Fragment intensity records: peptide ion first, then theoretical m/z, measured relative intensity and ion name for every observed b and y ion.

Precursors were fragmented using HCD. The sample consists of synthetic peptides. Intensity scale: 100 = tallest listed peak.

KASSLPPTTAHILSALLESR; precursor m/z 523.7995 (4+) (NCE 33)
175.119; 12 (y1) | 200.139; 8 (b2) | 252.642; 13 (y4^2) | 262.151; 64 (y2) | 287.171; 4 (b3)
292.674; 2 (b6^2) | 309.184; 2 (y5^2) | 374.203; 10 (b4) | 391.194; 90 (y3) | 487.287; 100 (b5)
504.278; 98 (y4) | 530.307; 2 (b16^3) | 535.970; 7 (y15^3) | 546.296; 34 (b11^2) | 569.833; 8 (y10^2)
584.340; 7 (b6) | 602.838; 20 (b12^2) | 617.362; 26 (y5) | 655.875; 5 (y12^2) | 659.380; 16 (b13^2)
688.399; 17 (y6) | 702.896; 17 (b14^2) | 706.399; 12 (y13^2) | 738.414; 15 (b15^2) | 754.925; 43 (y14^2)
775.431; 51 (y7) | 794.956; 14 (b16^2) | 803.452; 12 (y15^2) | 888.515; 47 (y8) | 954.525; 11 (b10)
1001.599; 20 (y9) | 1091.584; 2 (b11) | 1138.658; 8 (y10) | 1209.695; 2 (y11) | 1310.743; 1 (y12)

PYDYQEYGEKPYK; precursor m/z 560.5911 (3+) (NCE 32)
147.113; 25 (y1) | 261.123; 33 (b2) | 310.176; 16 (y2) | 361.198; 12 (y6^2) | 376.150; 55 (b3)
407.229; 100 (y3) | 442.729; 30 (y7^2) | 535.324; 29 (y4) | 539.214; 37 (b4) | 571.280; 7 (y9^2)
652.812; 22 (y10^2) | 664.366; 8 (y5) | 667.272; 29 (b5) | 710.325; 35 (y11^2) | 721.388; 80 (y6)
791.857; 40 (y12^2) | 796.315; 39 (b6) | 884.451; 58 (y7) | 1013.494; 33 (y8) | 1141.552; 10 (y9)
1304.616; 3 (y10)

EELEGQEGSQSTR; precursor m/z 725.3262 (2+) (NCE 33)
175.119; 6 (y1) | 259.092; 56 (b2) | 276.167; 3 (y2) | 363.199; 17 (y3) | 372.177; 14 (b3)
491.257; 11 (y4) | 578.289; 12 (y5) | 596.284; 4 (y11^2) | 635.311; 61 (y6) | 764.353; 55 (y7)
892.412; 19 (y8) | 949.433; 100 (y9) | 1078.476; 52 (y10) | 1191.560; 21 (y11)

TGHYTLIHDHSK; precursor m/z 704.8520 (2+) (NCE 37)
147.113; 28 (y1) | 234.145; 23 (y2) | 296.135; 100 (b3) | 371.204; 26 (y3) | 459.199; 17 (b4)
486.231; 21 (y4) | 560.246; 19 (b5) | 623.290; 38 (y5) | 625.817; 15 (y10^2) | 673.330; 15 (b6)
736.374; 23 (y6) | 950.505; 36 (y8) | 1113.569; 25 (y9)

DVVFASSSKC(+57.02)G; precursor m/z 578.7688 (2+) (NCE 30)
215.103; 100 (b2) | 236.070; 16 (y2) | 314.171; 54 (b3) | 364.165; 13 (y3) | 422.187; 3 (y8^2)
451.197; 11 (y4) | 461.239; 16 (b4) | 471.721; 2 (y9^2) | 532.277; 5 (b5) | 538.229; 15 (y5)
619.309; 1 (b6) | 625.261; 46 (y6) | 696.298; 59 (y7) | 843.367; 67 (y8) | 942.435; 21 (y9)

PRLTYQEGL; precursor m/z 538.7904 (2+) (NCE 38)
132.102; 100 (y1) | 189.123; 59 (y2) | 254.161; 31 (b2) | 367.245; 8 (b3) | 468.293; 53 (b4)
631.356; 89 (b5) | 759.415; 83 (b6) | 888.457; 37 (b7) | 945.479; 33 (b8) | 979.521; 8 (y8)

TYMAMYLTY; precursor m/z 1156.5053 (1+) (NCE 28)
182.081; 2 (y1) | 265.118; 39 (b2) | 283.129; 26 (y2) | 396.159; 56 (b3) | 396.213; 6 (y3)
467.196; 100 (b4) | 598.236; 59 (b5) | 761.300; 50 (b6) | 874.384; 19 (b7) | 975.431; 7 (b8)

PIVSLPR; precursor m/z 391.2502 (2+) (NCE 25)
175.119; 2 (y1) | 211.144; 32 (b2) | 272.172; 3 (y2) | 310.213; 4 (b3) | 385.256; 3 (y3)
472.288; 29 (y4) | 571.356; 100 (y5) | 684.440; 24 (y6)

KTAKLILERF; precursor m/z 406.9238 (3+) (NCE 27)
166.086; 1 (y1) | 271.687; 4 (b5^2) | 282.661; 3 (y4^2) | 301.187; 6 (b3) | 322.187; 6 (y2)
328.229; 4 (b6^2) | 339.203; 3 (y5^2) | 429.282; 9 (b4) | 451.230; 35 (y3) | 459.792; 12 (y7^2)
495.311; 9 (y8^2) | 542.366; 8 (b5) | 545.835; 45 (y9^2) | 564.314; 100 (y4) | 655.450; 3 (b6)
677.398; 37 (y5) | 790.482; 19 (y6) | 918.577; 3 (y7)